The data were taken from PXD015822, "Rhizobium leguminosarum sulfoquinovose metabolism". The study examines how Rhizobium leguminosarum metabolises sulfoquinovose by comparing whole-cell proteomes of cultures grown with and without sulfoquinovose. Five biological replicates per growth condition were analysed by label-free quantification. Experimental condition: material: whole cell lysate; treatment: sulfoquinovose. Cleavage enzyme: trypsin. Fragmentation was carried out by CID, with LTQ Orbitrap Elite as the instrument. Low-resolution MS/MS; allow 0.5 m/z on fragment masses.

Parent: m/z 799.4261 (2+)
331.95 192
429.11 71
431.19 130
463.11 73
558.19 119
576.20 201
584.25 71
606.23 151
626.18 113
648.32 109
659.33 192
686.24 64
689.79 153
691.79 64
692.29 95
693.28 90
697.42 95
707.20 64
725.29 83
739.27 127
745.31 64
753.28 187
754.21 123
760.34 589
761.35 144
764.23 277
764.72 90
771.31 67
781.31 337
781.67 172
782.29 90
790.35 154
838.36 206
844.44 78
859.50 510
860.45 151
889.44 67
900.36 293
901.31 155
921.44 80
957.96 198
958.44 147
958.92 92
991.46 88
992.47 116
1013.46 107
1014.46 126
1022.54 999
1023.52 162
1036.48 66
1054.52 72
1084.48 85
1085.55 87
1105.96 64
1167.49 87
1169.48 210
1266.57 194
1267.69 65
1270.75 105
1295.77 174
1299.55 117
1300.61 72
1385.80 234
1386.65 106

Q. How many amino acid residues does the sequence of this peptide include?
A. 14 amino acid residues.

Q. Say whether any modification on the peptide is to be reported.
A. None to report.

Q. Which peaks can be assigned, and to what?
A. 431.19 = y4, 659.33 = y6, 760.34 = y7, 859.50 = y8, 1022.54 = y9, 1169.48 = y10, 429.11 = b4, 576.20 = b5, 739.27 = b6, 838.36 = b7, 1054.52 = b9, 1167.49 = b10, 1266.57 = b11, 558.19 = b5-H2O, 921.44 = b8-H2O, 1036.48 = b9-H2O, 790.35 = p-H2O++, 761.35 = y7 iso1, 860.45 = y8 iso1, 1023.52 = y9 iso1, 1267.69 = b11 iso1

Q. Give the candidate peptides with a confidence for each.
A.
#1 VIDTFYVTDLVGQK - 0.99

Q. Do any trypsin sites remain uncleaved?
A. There are none.

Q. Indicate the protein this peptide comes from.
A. Bifunctional uridylyltransferase/uridylyl-removing enzyme (glnD, Q9RAE4, Rhizobium leguminosarum), residues 877 to 890; number of other genes with the same peptide: 2.